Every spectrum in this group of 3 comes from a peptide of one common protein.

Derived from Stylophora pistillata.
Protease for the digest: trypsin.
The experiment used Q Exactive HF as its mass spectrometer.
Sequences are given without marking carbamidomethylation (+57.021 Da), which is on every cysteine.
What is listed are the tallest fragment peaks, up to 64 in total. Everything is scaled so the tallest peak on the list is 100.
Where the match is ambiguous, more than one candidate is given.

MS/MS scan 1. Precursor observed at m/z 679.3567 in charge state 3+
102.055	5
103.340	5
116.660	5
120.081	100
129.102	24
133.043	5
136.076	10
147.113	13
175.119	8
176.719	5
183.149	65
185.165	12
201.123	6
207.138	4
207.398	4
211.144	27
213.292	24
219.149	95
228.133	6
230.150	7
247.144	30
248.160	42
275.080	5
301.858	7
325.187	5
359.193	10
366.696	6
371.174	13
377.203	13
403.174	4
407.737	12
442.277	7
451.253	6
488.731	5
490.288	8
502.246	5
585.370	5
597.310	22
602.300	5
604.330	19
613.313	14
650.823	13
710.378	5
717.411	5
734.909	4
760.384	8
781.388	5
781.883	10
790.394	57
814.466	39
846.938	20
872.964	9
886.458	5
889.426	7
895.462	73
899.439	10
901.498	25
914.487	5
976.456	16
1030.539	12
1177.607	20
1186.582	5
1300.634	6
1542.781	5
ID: VFPLCGGKFQ(+0.98)SPINIETK
Chance of being right: 99%
Assigned peaks:
102.06 immonium E
120.08 immonium F
129.10 y1-H2O
133.04 immonium C(cam)
147.11 y1
183.15 internal-PL-CO
211.14 internal-PL
219.15 a2
228.13 internal-IN
230.15 y2-H2O
247.14 b2
248.16 y2
275.08 internal-CGG
325.19 internal-PIN
359.19 y3-H2O
371.17 internal-PLC
377.20 y3
403.17 internal-CGGK
407.74 y7 2+
451.25 y8 2+
490.29 y4
597.31 y16 3+
604.33 y5
613.31 internal-PLCGGK
710.38 y13 2+
717.41 y6
781.39 y14-H2O 2+
781.88 y14-NH3 2+
790.39 y14 2+
814.47 y7
846.94 y15 2+
886.46 y16-H2O 2+
895.46 y16 2+
901.50 y8
1030.54 y9
1177.61 y10

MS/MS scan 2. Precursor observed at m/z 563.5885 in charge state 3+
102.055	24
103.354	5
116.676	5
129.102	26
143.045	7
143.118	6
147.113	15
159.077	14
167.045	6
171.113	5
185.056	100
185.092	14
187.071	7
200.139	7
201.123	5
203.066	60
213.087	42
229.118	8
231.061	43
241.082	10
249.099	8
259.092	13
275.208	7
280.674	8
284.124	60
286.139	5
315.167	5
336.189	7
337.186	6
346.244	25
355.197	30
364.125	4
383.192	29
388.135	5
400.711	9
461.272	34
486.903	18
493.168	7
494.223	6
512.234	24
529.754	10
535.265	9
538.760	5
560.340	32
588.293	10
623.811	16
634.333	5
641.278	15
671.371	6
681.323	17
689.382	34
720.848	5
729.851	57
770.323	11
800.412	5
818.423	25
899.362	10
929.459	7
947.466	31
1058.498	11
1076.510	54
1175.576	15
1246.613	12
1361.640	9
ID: DDPDAVEEEEVDAKK
Chance of being right: 99%
Assigned peaks:
102.06 immonium E
129.10 y1-H2O
143.12 internal-AV-CO
147.11 y1
159.08 internal-DA-CO
171.11 internal-AV
185.09 internal-DP-CO
187.07 internal-DA
200.14 internal-AK
201.12 internal-VE-CO
203.07 a2
213.09 internal-DP
229.12 internal-VE
231.06 b2
241.08 internal-EE-H2O
259.09 internal-EE
275.21 y2
280.67 y5 2+
284.12 internal-PDA
286.14 internal-DAV
315.17 internal-DAK
336.19 y6-H2O 2+
346.24 y3
383.19 internal-PDAV
388.14 internal-EEE
400.71 y7-H2O 2+
461.27 y4
486.90 y13 3+
512.23 internal-PDAVE
529.75 y9-H2O 2+
538.76 y9 2+
560.34 y5
588.29 y10 2+
623.81 y11 2+
641.28 internal-PDAVEE
671.37 y6-H2O
681.32 y12 2+
689.38 y6
720.85 y13-H2O 2+
729.85 y13 2+
800.41 y7-H2O
818.42 y7
929.46 y8-H2O
947.47 y8
1058.50 y9-H2O
1076.51 y9
1175.58 y10
1246.61 y11
1361.64 y12

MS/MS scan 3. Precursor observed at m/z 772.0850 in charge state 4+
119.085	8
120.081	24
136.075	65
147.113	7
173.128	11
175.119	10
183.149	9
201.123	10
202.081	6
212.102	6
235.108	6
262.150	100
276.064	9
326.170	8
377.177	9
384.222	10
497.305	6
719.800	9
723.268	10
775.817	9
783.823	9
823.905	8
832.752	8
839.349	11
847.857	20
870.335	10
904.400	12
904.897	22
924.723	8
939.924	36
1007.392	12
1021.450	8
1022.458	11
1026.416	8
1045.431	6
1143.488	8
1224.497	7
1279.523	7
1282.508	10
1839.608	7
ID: LSGGPLDCDEYALQQFHFHFGCEN(+0.98)SR
Chance of being right: 99%
Assigned peaks:
120.08 immonium F
136.08 immonium Y
173.13 a2
175.12 y1
201.12 b2
202.08 internal-SGG
212.10 internal-GGP
235.11 internal-YA
262.15 y2
276.06 internal-DC
326.17 internal-PLD
377.18 y3
719.80 y11 2+
723.27 y6
783.82 y12 2+
839.35 y13-NH3 2+
847.86 y13 2+
870.34 y7
904.40 y14 2+
904.90 y14 2+ iso1
939.92 y15 2+
1007.39 y8
1021.45 y16 2+
1026.42 b10-H2O
1143.49 y18 2+

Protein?
carbonic anhydrase (CA2, C0IX24).

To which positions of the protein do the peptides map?
VFPLCGGKFQSPINIETK (35-52), LSGGPLDCDEYALQQFHFHFGCENSR (97-122), DDPDAVEEEEVDAKK (226-240).

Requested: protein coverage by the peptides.
19% of the sequence (59 out of 316 residues).